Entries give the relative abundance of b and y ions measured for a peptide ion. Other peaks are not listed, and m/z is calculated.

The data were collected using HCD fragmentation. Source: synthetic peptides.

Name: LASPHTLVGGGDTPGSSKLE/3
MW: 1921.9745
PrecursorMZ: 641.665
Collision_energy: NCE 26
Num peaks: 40
148.0604 5 y_1
185.1284 8 b_2
261.1445 3 y_2
272.1605 2 b_3
359.1925 100 y_7++
360.7056 1 b_7++
389.2395 2 y_3
409.7163 12 y_8++
467.2613 1 b_10++
476.2715 3 y_4
495.7720 1 b_11++
506.2722 2 b_5
552.7620 1 y_12++
553.2855 11 b_12++
563.3035 4 y_5
602.2962 2 y_13++
603.8093 25 b_13++
607.3198 2 b_6
620.3250 16 y_6
652.3357 1 b_14++
680.8464 1 b_15++
717.3777 78 y_7
720.4039 6 b_7
724.3624 1 b_16++
777.8915 2 y_16++
818.4254 5 y_8
819.4723 12 b_8
826.4179 2 y_17++
831.9259 1 b_18++
869.9340 4 y_18++
876.4938 4 b_9
888.4680 1 b_19++
905.4525 2 y_19++
933.5153 3 b_10
990.5367 4 b_11
1047.4952 1 y_11
1104.5167 3 y_12
1105.5636 13 b_12
1203.5852 1 y_13
1206.6113 18 b_13

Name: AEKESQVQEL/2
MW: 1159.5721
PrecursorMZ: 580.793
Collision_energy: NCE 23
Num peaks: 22
132.1019 24 y_1
201.0870 24 b_2
261.1445 41 y_2
329.1819 10 b_3
337.1612 3 b_6++
386.6954 10 b_7++
389.2031 49 y_3
450.7247 42 b_8++
458.2245 14 b_4
480.7535 1 y_8++
488.2715 20 y_4
515.2460 97 b_9++
545.2566 16 b_5
616.3301 7 y_5
673.3151 49 b_6
703.3621 4 y_6
772.3835 93 b_7
832.4047 7 y_7
900.4421 100 b_8
960.4996 30 y_8
1029.4847 32 b_9
1089.5422 1 y_9

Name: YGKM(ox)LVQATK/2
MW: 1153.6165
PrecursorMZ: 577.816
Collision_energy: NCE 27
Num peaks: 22
147.1128 17 y_1
221.0921 3 b_2
248.1605 16 y_2
319.1976 17 y_3
349.1870 17 b_3
403.7257 1 y_7++
447.2562 23 y_4
454.2390 3 b_8++
467.7731 48 y_8++
496.2224 5 b_4
496.2839 47 y_9++
504.7628 7 b_9++
546.3246 100 y_5
609.3065 8 b_5
659.4086 22 y_6
708.3749 12 b_6
806.4440 41 y_7
836.4335 7 b_7
907.4706 8 b_8
934.5390 3 y_8
991.5605 5 y_9
1008.5182 8 b_9

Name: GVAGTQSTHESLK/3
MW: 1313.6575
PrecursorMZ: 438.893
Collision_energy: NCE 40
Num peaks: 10
147.1128 100 y_1
157.0972 85 b_2
260.1969 15 y_2
347.2289 30 y_3
476.2715 25 y_4
515.7618 13 y_9++
613.3304 35 y_5
714.3781 19 y_6
801.4101 60 y_7
929.4687 16 y_8

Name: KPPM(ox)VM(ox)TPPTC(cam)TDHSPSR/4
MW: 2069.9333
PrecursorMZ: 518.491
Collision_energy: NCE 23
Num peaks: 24
175.1190 1 y_1
226.1550 3 b_2
235.6252 1 b_4++
292.1510 1 y_5++
358.6771 14 b_6++
400.1883 9 y_7++
409.2010 14 b_7++
418.8559 45 y_11+++
446.2358 3 y_4
452.5385 1 y_12+++
470.2432 5 b_4
501.5503 1 y_13+++
506.2537 2 b_9++
530.7275 4 y_9++
569.3116 8 b_5
579.2538 56 y_10++
583.2947 2 y_5
615.9358 5 y_16+++
627.7802 100 y_11++
648.2867 4 y_17+++
678.3041 21 y_12++
716.3470 5 b_6
751.8218 2 y_13++
817.3947 15 b_7

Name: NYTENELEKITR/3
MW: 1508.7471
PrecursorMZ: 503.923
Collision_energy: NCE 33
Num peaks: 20
175.1190 12 y_1
259.1765 5 y_4++
276.1666 18 y_2
278.1135 12 b_2
323.6978 1 y_5++
379.1612 2 b_3
380.2398 10 y_6++
389.2507 25 y_3
444.7611 7 y_7++
501.7826 46 y_8++
517.3456 28 y_4
566.3038 50 y_9++
616.8277 100 y_10++
646.3882 34 y_5
698.3594 11 y_11++
759.4723 25 y_6
888.5149 11 y_7
1002.5579 23 y_8
1131.6005 3 y_9
1232.6481 1 y_10